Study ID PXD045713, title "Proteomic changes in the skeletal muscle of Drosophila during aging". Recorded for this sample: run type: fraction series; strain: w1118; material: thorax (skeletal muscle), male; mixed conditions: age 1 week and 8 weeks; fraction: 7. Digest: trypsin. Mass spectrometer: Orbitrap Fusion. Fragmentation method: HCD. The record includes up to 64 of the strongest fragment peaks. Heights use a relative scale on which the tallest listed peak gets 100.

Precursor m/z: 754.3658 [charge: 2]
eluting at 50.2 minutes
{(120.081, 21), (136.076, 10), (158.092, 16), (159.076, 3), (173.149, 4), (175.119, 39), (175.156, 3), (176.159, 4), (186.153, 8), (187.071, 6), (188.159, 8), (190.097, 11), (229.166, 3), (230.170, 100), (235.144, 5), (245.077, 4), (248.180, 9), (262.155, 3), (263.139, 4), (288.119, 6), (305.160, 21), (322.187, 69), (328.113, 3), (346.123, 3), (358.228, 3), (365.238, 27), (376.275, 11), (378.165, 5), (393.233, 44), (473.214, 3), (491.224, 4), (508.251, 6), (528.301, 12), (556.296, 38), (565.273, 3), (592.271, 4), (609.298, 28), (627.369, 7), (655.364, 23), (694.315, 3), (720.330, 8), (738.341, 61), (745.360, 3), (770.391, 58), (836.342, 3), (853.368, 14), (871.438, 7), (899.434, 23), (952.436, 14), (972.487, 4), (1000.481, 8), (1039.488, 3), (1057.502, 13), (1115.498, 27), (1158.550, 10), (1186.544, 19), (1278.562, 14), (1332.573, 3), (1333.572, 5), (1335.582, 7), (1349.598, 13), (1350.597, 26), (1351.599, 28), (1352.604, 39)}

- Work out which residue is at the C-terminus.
  That is arginine (R).

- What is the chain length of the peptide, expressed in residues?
  Peptide length = 10 residues.

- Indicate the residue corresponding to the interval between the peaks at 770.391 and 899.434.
  The distance between the peaks is 129.043, which fits the residue mass of glutamate (E), 129.043.

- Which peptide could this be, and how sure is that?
  (+229.16)-YYVDETGEFR, almost certain, 99%

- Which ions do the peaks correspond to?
  120.081 (imm(F)); 136.076 (imm(Y)); 158.092 (y(1)-NH3+); 159.076 (TG internal); 175.119 (y(1)+); 187.071 (GE internal); 230.170 (tag ion); 235.144 (YV-CO internal); 245.077 (DE internal); 263.139 (YV internal); 288.119 (ETG internal); 305.160 (y(2)-NH3+); 322.187 (y(2)+); 328.113 (DET-H2O internal); 346.123 (DET internal); 365.238 (a(1)+); 378.165 (YVD internal); 393.233 (b(1)+); 491.224 (y(4)-NH3+); 508.251 (y(4)+); 528.301 (a(2)+); 556.296 (b(2)+); 592.271 (y(5)-NH3+); 609.298 (y(5)+); 627.369 (a(3)+); 655.364 (b(3)+); 720.330 (y(6)-H2O+); 738.341 (y(6)+); 745.360 (parent-H2O++); 770.391 (b(4)+); 836.342 (y(7)-NH3+); 853.368 (y(7)+); 871.438 (a(5)+); 899.434 (b(5)+); 952.436 (y(8)+); 972.487 (a(6)+); 1000.481 (b(6)+); 1039.488 (b(7)-H2O+); 1057.502 (b(7)+); 1115.498 (y(9)+); 1158.550 (a(8)+); 1186.544 (b(8)+)